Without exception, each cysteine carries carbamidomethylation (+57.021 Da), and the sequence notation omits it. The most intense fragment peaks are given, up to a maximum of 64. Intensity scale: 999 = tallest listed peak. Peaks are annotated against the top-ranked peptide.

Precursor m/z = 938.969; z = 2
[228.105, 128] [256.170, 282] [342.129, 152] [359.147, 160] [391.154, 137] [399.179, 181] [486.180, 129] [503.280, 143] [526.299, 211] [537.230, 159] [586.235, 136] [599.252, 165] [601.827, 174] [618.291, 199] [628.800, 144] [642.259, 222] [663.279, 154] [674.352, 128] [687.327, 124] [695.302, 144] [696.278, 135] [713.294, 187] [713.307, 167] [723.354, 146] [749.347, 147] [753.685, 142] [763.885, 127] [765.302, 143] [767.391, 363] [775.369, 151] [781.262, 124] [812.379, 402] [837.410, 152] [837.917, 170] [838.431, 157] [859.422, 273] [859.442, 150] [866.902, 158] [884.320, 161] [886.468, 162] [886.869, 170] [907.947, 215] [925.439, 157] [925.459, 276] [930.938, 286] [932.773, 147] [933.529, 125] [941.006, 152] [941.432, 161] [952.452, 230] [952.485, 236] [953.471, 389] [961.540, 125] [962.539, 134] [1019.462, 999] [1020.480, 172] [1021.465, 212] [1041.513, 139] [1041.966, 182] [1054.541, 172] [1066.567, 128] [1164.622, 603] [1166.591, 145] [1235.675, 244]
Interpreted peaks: 503.280 (y4); 767.391 (y6); 838.431 (y7); 952.485 (y8); 1164.622 (y10); 1235.675 (y11); 713.307 (b7); 812.379 (b8); 925.459 (b9); 695.302 (b7-H2O); 696.278 (b7-NH3); 342.129 (internal PED)
Putative IDs:
#1 TPEDAQAVINAYTEINK | 0.90
PTMs: none | Monoisotopic mass: 1875.9214 Da | Bond coverage: 7 of 16 | Species: Homo sapiens | Order not fixed by the main ion series: T1-Q6, Y12-T13, E14-K17

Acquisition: Sample origin: Homo sapiens. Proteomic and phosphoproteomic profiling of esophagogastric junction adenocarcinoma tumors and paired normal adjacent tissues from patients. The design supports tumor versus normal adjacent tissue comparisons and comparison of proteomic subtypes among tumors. Proteins were proteolysed with trypsin. Instrument for these spectra: autoflex.